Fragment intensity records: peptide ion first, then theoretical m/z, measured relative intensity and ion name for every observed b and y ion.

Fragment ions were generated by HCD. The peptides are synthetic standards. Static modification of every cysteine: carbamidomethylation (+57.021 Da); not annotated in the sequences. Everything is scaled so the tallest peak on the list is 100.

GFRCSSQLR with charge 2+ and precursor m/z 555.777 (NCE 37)
(175.119,84) y1+
(205.097,21) b2+
(288.203,11) y2+
(348.150,3) b6++
(361.198,21) b3+
(375.682,2) y6++
(412.179,4) b7++
(416.262,7) y3+
(453.732,11) y7++
(468.721,2) b8++
(503.294,20) y4+
(521.229,7) b4+
(527.267,4) y8++
(590.326,47) y5+
(608.261,12) b5+
(695.293,22) b6+
(750.356,100) y6+
(823.352,60) b7+
(936.436,16) b8+

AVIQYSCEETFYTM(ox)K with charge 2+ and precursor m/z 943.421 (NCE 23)
(147.113,8) y1+
(171.113,25) b2+
(284.197,37) b3+
(294.148,21) y2+
(395.196,66) y3+
(412.255,41) b4+
(558.259,56) y4+
(575.319,49) b5+
(662.351,16) b6+
(705.328,24) y5+
(737.797,8) y11++
(801.826,58) y12++
(806.375,23) y6+
(822.381,3) b7+
(858.368,93) y13++
(935.418,28) y7+
(951.424,7) b8+
(1064.460,16) y8+
(1080.467,12) b9+
(1181.514,12) b10+
(1224.491,35) y9+
(1311.523,100) y10+
(1328.583,10) b11+
(1474.587,58) y11+
(1491.646,8) b12+
(1602.645,12) y12+

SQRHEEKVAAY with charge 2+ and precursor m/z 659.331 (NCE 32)
(182.081,31) y1+
(253.118,15) y2+
(372.199,14) b3+
(384.175,12) b6++
(448.223,68) b7++
(497.757,78) b8++
(509.258,15) b4+
(533.275,100) b9++
(568.794,87) b10++
(638.300,22) b5+
(767.343,35) b6+
(895.438,35) b7+
(994.506,17) b8+

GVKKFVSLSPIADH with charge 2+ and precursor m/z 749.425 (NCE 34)
(156.077,100) y1+
(157.097,5) b2+
(271.104,50) y2+
(285.192,5) b3+
(342.141,55) y3+
(413.287,15) b4+
(455.225,4) y4+
(522.316,2) b10++
(552.278,77) y5+
(560.355,26) b5+
(607.332,7) y11++
(639.310,31) y6+
(659.424,15) b6+
(671.380,12) y12++
(671.890,6) b13++
(746.456,4) b7+
(752.394,8) y7+
(839.426,30) y8+
(859.540,6) b8+
(938.494,22) y9+
(946.572,7) b9+
(1085.563,29) y10+
(1156.709,2) b11+
(1213.658,13) y11+
(1227.746,1) b12+
(1341.753,1) y12+
(1342.773,5) b13+

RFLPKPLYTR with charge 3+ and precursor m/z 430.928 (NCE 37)
(175.119,22) y1+
(304.177,37) b2+
(325.187,11) y5++
(370.234,3) b6++
(417.261,100) b3+
(426.776,1) b7++
(439.230,52) y3+
(494.303,1) y8++
(514.314,5) b4+
(552.314,57) y4+
(642.409,26) b5+
(649.367,90) y5+
(777.462,3) y6+
(874.515,1) y7+

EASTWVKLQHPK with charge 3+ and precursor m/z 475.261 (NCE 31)
(147.113,23) y1+
(191.116,13) y3++
(244.166,57) y2+
(375.735,25) y6++
(381.224,13) y3+
(425.269,54) y7++
(458.250,4) b8++
(509.283,12) y4+
(518.309,100) y8++
(568.832,44) y9++
(612.348,83) y10++
(622.367,37) y5+
(639.336,4) b11++
(647.867,15) y11++
(750.462,38) y6+
(849.531,17) y7+

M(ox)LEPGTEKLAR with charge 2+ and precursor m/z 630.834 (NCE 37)
(175.119,27) y1+
(261.127,34) b2+
(359.240,3) y3+
(390.169,25) b3+
(436.253,17) y8++
(487.335,10) y4+
(616.378,6) y5+
(717.425,4) y6+
(774.447,9) y7+
(871.500,100) y8+
(1000.542,14) y9+

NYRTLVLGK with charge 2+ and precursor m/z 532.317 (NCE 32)
(147.113,99) y1+
(204.134,100) y2+
(317.218,47) y3+
(324.677,5) b5++
(374.211,4) b6++
(416.287,5) y4+
(434.215,5) b3+
(459.264,9) b8++
(535.262,4) b4+
(648.346,33) b5+
(747.415,99) b6+
(786.520,8) y7+
(860.499,62) b7+
(917.520,50) b8+